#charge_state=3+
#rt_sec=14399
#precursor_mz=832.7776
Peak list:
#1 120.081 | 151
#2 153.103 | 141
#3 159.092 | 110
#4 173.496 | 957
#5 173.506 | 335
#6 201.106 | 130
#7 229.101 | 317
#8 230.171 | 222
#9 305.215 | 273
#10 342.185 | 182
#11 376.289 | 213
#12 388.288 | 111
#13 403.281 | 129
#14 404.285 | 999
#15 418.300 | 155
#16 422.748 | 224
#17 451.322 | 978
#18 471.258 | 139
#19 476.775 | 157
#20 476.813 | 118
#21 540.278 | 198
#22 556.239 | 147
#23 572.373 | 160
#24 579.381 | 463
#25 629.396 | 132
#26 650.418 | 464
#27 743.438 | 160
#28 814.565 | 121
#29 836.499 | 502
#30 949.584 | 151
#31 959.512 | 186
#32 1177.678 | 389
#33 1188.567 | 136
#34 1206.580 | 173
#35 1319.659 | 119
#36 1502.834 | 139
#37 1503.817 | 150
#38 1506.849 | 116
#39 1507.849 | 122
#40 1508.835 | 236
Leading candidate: (tmtpro)-VPAGNTDC(cam)SLPMIWAQK(tmtpro)
Chance of being right: 99%
PTMs: a TMTpro tag on the N-terminus, carbamidomethylation on C8 and a TMTpro tag on K17
Formula: C98[13C]14H180N24[15N]4O31S2
Mass error: -2.1 ppm
Share of listed intensity explained: 62%
Backbone bonds with an ion: 12 of 16
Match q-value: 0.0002
Organism: Mus musculus
Annotation:
m/z 159.092: imm(W)
m/z 201.106: PM-CO internal
m/z 229.101: PM internal
m/z 305.215: tag ion
m/z 342.185: LPM internal
m/z 376.289: a1
m/z 404.285: b1
m/z 451.322: y1
m/z 556.239: PAGNTD internal
m/z 572.373: b3
m/z 579.381: y2
m/z 629.396: b4
m/z 650.418: y3
m/z 743.438: b5
m/z 836.499: y4
m/z 949.584: y5
m/z 959.512: b7
m/z 1177.678: y7
m/z 1188.567: b9-H2O
m/z 1206.580: b9
m/z 1319.659: b10

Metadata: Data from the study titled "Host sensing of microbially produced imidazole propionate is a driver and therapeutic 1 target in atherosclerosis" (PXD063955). Sample source (organism): Mus musculus. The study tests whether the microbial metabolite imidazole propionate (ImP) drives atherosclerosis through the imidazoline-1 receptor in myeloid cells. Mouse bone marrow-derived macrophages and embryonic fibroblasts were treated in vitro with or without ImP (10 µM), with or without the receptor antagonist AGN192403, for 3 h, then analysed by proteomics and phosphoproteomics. Digestion was done with trypsin. The mass spectrometer used was Orbitrap Fusion, with HCD as the fragmentation method.